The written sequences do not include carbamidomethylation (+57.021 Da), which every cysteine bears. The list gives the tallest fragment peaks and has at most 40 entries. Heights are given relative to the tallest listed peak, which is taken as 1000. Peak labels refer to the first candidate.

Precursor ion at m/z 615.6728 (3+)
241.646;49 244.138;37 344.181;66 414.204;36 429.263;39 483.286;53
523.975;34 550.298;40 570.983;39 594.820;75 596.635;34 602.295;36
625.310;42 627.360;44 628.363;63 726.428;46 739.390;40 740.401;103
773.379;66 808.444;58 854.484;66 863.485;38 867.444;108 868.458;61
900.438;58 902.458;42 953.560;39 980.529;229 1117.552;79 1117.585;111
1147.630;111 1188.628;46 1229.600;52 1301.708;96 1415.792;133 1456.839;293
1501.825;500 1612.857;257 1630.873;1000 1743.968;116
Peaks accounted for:
| m/z | ion |
|---|---|
| 241.646 | y4++ |
| 739.390 | y6 |
| 867.444 | y7 |
| 980.529 | y8 |
| 1117.585 | y9 |
| 1188.628 | y10 |
| 594.820 | y10++ |
| 1301.708 | y11 |
| 1501.825 | y13 |
| 1630.873 | y14 |
| 1743.968 | y15 |
| 344.181 | b3 |
| 550.298 | y9-H2O++ |
| 1612.857 | y14-H2O |
| 863.485 | y15-H2O++ |
ID: TLESLLAHLQEQHGLR [99%]
Modifications: none; Calculated monoisotopic mass: 1843.9904 Da; Error: +3.3 ppm; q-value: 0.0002; Measured neutral mass: 1843.997 Da; Order not fixed by the main ion series: S4-L5, E11-Q12, H13-R16

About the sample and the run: The biological material was derived from Homo sapiens. Digested with trypsin. Instrument used: timsTOF Pro. Peaks come from MaxQuant's processed lists, in which most multiply charged fragments are given as 1+.